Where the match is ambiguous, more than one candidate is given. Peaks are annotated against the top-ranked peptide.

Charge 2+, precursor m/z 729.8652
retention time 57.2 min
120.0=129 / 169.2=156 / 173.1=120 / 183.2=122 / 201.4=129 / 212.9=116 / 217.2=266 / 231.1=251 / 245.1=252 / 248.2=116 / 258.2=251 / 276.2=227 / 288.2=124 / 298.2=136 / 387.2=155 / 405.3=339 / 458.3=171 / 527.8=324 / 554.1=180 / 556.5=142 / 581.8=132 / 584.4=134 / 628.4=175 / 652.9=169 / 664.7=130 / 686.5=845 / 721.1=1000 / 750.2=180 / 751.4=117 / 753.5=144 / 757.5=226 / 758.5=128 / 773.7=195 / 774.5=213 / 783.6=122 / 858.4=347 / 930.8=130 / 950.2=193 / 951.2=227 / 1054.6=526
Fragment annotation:
- a2+, 248.2
- b2-H2O+, 258.2
- b2+, 276.2
- b3-H2O+, 387.2
- b3+, 405.3
- y10++, 527.8
- b5-NH3+, 584.4
- y6+, 686.5
- parent-H2O++, 721.1
- y7+, 757.5
- y7+ M+1, 758.5
- y8+, 858.4
- y10+, 1054.6
Interpretation: QFEPVTAPGLEDR - good
Modifications: none | Chemical formula: C64H99N17O22 | Calculated monoisotopic mass: 1457.7151 Da | Mass error: +0.5 ppm | Backbone bonds with an ion: 5 of 12 | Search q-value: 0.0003 | Residues whose order the peaks leave open: Q1-F2, P4-V5, P8-R13

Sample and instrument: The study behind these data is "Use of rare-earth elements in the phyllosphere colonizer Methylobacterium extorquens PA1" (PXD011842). Origin (species): Methylorubrum extorquens PA1. Conditions of this sample: strain: PA1; material: bacterial cells. The protein sample was treated with trypsin for digestion. Fragment spectra were generated by HCD and measured on Orbitrap Fusion. Fragment m/z values are accurate only to about 0.5.